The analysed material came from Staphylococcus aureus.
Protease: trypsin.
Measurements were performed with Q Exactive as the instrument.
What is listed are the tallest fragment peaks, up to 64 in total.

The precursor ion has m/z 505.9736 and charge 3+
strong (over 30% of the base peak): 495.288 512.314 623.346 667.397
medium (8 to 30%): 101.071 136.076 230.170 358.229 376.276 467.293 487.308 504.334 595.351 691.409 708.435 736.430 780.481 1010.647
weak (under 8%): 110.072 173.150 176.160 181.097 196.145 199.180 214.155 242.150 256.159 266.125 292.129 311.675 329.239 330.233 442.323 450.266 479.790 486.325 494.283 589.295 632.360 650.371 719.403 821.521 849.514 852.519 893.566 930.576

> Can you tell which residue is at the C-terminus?
K, lysine.

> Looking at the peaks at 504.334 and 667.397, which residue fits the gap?
Spacing 163.063 -> tyrosine (Y), residue mass 163.063.

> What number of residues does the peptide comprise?
8 residues long.

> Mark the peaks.
y(1) +K[TMT6plex] 376.28
y(2) +Q 504.33
y(3) +Y 667.40
y(4) +L 780.48
y(5) +I 893.57
b(1) +[TMT6plex]-Q 358.23
b(2) +H 495.29
b(3) +Q 623.35
b(4) +I 736.43
b(5) +L 849.51
y(2)-H2O 486.33
y(2)-NH3 487.31
y(3)-NH3 650.37
b(4)-NH3 719.40
a(1) 330.23
a(2) 467.29
a(3) 595.35
a(4) 708.44
a(5) 821.52
int(QI-CO) 214.16
int(QI) 242.15
int(HQ) 266.13
int(YQ) 292.13
immonium Q 101.07
immonium H 110.07
immonium Y 136.08
tag ion 230.17

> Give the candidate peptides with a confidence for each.
[TMT6plex]-QHQILYQK[TMT6plex] (99%)

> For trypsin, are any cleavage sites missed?
Missed sites: 0.

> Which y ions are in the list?
y1, y2, y3, y4 and y5.

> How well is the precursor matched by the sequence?
By calculation the m/z is 505.9731, which means an error of +1.0 ppm.

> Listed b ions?
b1, b2, b3, b4 and b5.